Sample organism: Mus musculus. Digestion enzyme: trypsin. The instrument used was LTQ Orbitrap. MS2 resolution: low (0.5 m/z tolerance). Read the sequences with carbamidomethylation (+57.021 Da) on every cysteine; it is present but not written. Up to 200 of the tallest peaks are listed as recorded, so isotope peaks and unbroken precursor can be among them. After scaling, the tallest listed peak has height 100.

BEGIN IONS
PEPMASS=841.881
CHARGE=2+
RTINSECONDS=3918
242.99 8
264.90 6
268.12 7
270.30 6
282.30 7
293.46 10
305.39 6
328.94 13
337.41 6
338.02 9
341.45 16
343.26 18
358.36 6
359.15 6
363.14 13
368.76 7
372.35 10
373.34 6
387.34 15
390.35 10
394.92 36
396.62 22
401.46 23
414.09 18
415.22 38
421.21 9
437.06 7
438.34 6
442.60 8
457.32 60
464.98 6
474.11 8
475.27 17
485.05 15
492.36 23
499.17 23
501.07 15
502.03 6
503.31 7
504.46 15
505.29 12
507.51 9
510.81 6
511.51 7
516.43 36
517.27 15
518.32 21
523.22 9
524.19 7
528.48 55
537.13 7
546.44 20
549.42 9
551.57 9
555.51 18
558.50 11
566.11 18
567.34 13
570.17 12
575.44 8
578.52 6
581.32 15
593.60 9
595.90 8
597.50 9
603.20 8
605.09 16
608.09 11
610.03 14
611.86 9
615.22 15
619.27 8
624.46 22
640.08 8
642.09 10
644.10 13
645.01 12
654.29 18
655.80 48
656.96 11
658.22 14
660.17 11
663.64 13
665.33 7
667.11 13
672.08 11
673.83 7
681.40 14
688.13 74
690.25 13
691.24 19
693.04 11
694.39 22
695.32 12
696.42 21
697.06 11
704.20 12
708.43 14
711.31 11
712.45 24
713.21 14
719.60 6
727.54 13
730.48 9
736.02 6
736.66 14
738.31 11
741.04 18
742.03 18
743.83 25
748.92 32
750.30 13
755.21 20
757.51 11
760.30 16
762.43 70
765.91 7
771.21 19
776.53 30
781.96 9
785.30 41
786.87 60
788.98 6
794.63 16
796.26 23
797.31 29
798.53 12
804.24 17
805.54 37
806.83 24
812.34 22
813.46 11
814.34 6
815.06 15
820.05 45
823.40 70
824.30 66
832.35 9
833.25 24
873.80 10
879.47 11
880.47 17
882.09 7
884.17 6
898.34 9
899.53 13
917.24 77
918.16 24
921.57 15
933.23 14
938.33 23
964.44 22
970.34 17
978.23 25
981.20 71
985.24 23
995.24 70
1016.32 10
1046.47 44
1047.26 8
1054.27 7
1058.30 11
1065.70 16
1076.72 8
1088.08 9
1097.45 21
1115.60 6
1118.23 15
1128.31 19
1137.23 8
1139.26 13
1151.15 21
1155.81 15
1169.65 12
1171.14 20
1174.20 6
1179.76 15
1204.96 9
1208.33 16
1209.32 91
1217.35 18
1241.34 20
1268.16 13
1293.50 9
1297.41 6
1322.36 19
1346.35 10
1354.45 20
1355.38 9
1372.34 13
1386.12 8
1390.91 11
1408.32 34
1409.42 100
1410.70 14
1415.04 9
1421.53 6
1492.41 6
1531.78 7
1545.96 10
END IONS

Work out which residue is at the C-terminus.
Lysine (K)

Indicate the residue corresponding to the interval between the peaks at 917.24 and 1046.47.
They sit 129.23 apart, and that matches glutamate (E) (residue mass 129.04).

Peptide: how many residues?
Length: 13 residues.

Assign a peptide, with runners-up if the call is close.
LCSLYENDCIFDK[Label:13C(6)] (firm, 99%)

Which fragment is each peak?
268.12 y2; 415.22 y3; 474.11 b4; 619.27 b5-H2O; 688.13 y5; 785.30 y12++; 917.24 y7; 918.16 y7 iso1; 978.23 b8-NH3; 995.24 b8; 1046.47 y8; 1137.23 b9-H2O; 1209.32 y9; 1322.36 y10; 1409.42 y11

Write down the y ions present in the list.
y2, y3, y5, y7, y8, y9, y10, y11 and y12.

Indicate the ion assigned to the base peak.
m/z 1409.42 is identified as y11, representing the last 11 residues (SLYENDCIFDK), charge 1+.